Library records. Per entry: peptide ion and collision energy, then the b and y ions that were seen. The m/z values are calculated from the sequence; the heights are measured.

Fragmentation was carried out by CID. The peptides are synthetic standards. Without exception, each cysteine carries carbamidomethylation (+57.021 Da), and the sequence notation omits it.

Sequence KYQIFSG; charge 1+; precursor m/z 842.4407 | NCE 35
292.166	260	b2
310.140	20	y3
420.224	120	b3
423.224	30	y4
533.308	659	b4
551.282	80	y5
680.377	999	b5
714.346	90	y6
767.409	609	b6

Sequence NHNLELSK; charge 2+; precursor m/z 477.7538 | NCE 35
147.113	91	y1
234.145	136	y2
252.109	454	b2
304.643	23	b5 2+
347.229	295	y3
361.185	23	b6 2+
366.152	91	b3
404.701	182	b7 2+
420.732	704	y7 2+
589.356	227	y5
608.279	204	b5
703.398	999	y6
721.363	272	b6
808.395	182	b7
840.457	45	y7

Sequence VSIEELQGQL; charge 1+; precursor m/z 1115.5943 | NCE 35
429.234	10	b4
445.241	80	y4
558.325	150	y5
671.361	220	b6
687.367	50	y6
799.420	450	b7
816.410	60	y7
856.441	260	b8
929.494	50	y8
984.500	999	b9